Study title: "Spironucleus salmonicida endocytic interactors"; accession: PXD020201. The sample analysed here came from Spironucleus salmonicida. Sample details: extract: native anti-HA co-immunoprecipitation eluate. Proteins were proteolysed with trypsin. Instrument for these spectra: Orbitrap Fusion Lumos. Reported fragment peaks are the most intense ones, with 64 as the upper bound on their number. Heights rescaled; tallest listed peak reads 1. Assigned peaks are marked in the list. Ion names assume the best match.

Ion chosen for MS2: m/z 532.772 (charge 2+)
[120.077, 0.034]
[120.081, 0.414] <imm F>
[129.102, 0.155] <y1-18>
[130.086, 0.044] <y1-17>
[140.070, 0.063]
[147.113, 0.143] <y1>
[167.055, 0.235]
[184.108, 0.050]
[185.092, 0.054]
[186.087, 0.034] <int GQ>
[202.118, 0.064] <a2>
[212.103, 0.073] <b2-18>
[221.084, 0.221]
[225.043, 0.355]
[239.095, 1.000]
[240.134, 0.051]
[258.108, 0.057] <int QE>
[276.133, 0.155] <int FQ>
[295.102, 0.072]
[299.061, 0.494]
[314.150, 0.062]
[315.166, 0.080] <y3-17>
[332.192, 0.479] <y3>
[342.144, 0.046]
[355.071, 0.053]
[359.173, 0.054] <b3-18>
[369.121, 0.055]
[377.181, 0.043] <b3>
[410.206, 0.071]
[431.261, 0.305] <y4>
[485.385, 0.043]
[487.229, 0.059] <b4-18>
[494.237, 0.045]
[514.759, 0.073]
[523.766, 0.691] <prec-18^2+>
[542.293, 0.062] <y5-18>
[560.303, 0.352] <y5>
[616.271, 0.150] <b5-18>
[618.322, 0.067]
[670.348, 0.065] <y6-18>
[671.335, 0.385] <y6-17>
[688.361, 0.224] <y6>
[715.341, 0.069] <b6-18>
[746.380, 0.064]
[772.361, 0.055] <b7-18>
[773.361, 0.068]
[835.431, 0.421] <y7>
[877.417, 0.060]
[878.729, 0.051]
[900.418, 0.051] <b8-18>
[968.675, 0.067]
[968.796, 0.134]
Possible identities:
1. QTFQEVGQK (very strong, 99%)
PTMs: none; Chemical formula: C46H73N13O16; Explained intensity: 57%; Backbone bonds with an ion: 6 of 8; Protein match: RhoGAP domain-containing protein (SS50377_13848, V6LNK3); Observed mass: 1063.529 Da